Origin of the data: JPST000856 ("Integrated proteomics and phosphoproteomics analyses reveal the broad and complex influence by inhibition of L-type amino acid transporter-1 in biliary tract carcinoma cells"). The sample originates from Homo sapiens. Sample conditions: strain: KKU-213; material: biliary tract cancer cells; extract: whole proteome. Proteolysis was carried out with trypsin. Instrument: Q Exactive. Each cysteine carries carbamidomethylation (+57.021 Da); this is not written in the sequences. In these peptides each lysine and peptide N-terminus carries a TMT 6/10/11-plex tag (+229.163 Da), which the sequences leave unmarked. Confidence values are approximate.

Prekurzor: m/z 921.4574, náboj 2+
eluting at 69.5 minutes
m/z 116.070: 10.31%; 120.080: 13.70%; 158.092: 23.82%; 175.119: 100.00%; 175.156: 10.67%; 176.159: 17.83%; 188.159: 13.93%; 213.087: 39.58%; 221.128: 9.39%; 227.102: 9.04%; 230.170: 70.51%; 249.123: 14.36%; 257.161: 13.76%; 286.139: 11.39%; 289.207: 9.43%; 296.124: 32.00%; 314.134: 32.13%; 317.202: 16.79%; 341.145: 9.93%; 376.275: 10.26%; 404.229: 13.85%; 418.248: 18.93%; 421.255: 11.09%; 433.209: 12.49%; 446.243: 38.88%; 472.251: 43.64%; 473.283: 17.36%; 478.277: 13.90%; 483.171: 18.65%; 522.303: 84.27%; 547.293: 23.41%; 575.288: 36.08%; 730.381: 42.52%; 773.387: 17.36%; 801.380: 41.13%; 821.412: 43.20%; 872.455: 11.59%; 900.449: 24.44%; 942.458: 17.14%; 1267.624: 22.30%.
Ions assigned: 158.09 [y1-NH3]; 175.12 [y1]; 213.09 [internal PD]; 227.10 [internal EP]; 230.17 [intact tag]; 289.21 [a1]; 317.20 [b1]; 341.15 [internal PDQ]; 418.25 [a2]; 446.24 [b2]; 473.28 [y4]; 547.29 [a3]; 575.29 [b3]; 730.38 [y6]; 773.39 [a5]; 801.38 [b5]; 872.46 [a6]; 900.45 [b6]; 942.46 [y8]; 1267.62 [y11]
Candidate sequences:
  SEEPEVPDQEGLQR (high)
Elemental formula: C74[13C]4H125N20[15N]O30
Mass error: -0.2 ppm
Intensity explained: 58%
Bond coverage: 8 of 13
Protein: Protein spinster homolog 1 (SPNS1, Q9H2V7)
Protein positions: 36-49
Protein's organism: Homo sapiens